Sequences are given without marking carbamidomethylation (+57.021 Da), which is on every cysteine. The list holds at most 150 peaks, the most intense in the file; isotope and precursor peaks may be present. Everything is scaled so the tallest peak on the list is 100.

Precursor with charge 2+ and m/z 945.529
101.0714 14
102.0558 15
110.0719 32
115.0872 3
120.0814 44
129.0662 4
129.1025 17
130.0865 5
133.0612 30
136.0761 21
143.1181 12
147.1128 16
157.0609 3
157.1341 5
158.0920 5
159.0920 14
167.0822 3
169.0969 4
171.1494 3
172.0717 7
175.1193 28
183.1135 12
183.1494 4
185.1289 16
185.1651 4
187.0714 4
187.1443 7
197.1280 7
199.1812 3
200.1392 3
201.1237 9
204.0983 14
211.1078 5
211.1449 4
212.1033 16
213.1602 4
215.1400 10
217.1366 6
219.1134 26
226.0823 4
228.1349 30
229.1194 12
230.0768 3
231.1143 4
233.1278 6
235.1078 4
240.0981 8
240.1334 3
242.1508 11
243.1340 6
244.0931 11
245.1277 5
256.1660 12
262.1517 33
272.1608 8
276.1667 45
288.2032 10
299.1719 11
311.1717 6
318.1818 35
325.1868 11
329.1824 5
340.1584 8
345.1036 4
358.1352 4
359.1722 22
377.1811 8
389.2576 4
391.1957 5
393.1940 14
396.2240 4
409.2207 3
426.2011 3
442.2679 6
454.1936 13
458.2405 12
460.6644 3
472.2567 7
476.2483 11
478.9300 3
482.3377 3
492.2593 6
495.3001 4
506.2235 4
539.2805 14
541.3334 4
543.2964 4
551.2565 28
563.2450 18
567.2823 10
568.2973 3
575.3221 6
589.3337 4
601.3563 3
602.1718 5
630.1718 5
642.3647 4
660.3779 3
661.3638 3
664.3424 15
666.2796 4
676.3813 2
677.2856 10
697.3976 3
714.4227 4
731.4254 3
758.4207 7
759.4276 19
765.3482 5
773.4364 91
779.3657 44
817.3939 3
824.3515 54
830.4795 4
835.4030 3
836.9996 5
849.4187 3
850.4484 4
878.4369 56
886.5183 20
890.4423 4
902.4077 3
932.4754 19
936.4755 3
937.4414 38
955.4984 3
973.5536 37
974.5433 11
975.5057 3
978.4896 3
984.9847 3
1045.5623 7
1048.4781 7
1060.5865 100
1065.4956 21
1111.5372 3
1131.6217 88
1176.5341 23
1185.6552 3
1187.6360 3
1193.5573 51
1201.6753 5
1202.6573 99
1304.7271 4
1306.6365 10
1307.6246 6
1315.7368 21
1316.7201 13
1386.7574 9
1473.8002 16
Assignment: FAVVSALAASSLPALVMSR, 0.99
Mods: none
Chemical formula: C85H144N22O24S
Calculated monoisotopic mass: 1889.0445 Da
Matched intensity: 36%
Bonds covered: 15 of 18
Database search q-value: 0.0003
Source protein: Large ribosomal subunit protein uL4 (RPL4, P49669)
Organism: Trypanosoma brucei
Measured neutral mass: 1889.043 Da
Fragment ions:
- 120.0814: Imm-F
- 158.0920: y1-NH3
- 175.1193: y1
- 219.1134: b2
- 245.1277: y2-NH3
- 256.1660: internal-ALA
- 262.1517: y2
- 272.1608: internal-SAL
- 318.1818: b3
- 393.1940: y3
- 492.2593: y4
- 575.3221: b6
- 676.3813: y6
- 773.4364: y7
- 830.4795: b9
- 886.5183: y8
- 973.5536: y9
- 1060.5865: y10
- 1131.6217: y11
- 1202.6573: y12
- 1315.7368: y13
- 1473.8002: y15

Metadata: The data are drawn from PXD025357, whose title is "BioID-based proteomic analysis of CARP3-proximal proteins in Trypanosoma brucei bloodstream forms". This one is from Trypanosoma brucei. The sample: material: cells; time: bloodstream form. The peptides come from proteins digested with trypsin. Instrument used: Q Exactive. Note that fragments of known charge are reported as if singly charged.